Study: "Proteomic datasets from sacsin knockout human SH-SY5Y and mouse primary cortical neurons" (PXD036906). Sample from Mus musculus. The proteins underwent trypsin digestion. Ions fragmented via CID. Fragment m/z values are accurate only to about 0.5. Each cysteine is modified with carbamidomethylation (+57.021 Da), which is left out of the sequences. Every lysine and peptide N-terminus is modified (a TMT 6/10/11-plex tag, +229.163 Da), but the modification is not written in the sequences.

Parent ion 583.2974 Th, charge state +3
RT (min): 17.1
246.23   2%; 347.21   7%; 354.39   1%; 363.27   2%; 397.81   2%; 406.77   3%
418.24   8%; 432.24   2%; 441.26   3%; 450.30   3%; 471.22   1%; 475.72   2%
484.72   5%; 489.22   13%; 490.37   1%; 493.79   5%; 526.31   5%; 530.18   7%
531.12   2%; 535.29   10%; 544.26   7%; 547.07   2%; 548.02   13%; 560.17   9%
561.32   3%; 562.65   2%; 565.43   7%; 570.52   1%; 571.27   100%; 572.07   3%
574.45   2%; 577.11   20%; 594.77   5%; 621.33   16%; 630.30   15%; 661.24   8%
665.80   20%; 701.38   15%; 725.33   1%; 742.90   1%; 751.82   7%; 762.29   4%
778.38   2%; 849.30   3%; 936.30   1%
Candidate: HDATASSSTTAAATAR
Probability: 99%
Error: +0.2 ppm
Backbone bonds with an ion: 10 of 15
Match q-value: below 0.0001
Protein match: Protein bassoon (Bsn, O88737)
Protein positions: 2653-2668
Residues the ladder does not order: H1-T4, A5-S6, A15-R16
Ion assignments:
y(3)	347.21
b(6)^2+	406.77
y(4)	418.24
b(7)^2+	450.30
b(8)-18^2+	484.72
y(5)	489.22
y(5) isotope	490.37
b(8)^2+	493.79
b(3)-18 or b(9)-18^2+	535.29
b(9)^2+	544.26
y(12)^2+	548.02
y(6)	560.17
y(6) isotope	561.32
b(10)^2+	594.77
b(11)-18^2+	621.33
b(11)^2+	630.30
y(7)	661.24
b(12)^2+	665.80
b(13)^2+	701.38
b(14)^2+	751.82
y(8)	762.29
y(9)	849.30